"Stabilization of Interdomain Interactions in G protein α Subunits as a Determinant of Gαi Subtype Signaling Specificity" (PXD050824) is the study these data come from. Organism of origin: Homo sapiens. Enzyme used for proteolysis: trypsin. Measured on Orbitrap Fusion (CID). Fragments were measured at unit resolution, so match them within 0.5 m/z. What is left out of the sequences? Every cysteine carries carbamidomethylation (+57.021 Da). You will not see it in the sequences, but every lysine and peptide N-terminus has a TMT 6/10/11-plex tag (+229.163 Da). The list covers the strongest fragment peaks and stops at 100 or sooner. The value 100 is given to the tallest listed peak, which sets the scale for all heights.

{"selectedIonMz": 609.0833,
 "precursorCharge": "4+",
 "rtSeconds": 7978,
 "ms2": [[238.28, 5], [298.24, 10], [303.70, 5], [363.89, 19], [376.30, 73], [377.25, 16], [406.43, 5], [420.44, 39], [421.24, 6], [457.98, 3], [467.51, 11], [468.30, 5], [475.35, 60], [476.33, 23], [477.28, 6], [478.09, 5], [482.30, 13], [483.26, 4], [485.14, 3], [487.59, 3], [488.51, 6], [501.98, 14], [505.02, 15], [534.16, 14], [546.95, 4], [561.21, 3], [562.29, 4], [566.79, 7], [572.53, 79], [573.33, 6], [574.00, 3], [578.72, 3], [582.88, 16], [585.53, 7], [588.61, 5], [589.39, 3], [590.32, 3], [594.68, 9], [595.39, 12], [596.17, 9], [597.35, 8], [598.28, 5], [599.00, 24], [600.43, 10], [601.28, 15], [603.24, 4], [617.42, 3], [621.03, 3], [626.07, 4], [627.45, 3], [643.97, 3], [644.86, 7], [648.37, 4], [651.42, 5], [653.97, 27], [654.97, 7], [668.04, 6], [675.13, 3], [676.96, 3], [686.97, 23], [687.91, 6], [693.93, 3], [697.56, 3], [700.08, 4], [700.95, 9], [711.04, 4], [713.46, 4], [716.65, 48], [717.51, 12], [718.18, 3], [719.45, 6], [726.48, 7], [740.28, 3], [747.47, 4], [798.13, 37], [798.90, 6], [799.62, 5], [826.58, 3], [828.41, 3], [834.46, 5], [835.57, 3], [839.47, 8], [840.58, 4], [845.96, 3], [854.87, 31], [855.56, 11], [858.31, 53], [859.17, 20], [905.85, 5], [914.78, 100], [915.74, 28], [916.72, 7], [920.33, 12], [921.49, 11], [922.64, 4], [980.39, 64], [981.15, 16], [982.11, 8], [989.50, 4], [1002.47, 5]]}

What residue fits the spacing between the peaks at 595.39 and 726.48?
The residue mass of methionine (M) is 131.04, which matches the gap of 131.09.

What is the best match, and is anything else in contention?
#1 DHLMLYPYHLSDIMVK - very strong, 99%

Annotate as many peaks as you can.
y_1 376.30, y_2 475.35, y_4 719.45, y_5 834.46, y_10++ 716.65, y_11++ 798.13, y_12++ 854.87, y_13++ 920.33, b_2 482.30, b_3 595.39, b_3++ 298.24, b_4 726.48, b_4++ 363.89, b_5 839.47, b_5++ 420.44, b_6 1002.47, b_6++ 501.98, b_9+++ 467.51, b_11+++ 534.16, b_12++ 858.31, b_12+++ 572.53, b_13++ 914.78, b_14++ 980.39, b_14+++ 653.97, b_15+++ 686.97, y_1 iso1 377.25, y_2 iso1 476.33, b_2 iso1 483.26, y_5 iso1 835.57, b_5 iso1 840.58

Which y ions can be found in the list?
y1, y2, y4, y5, y10, y11, y12 and y13.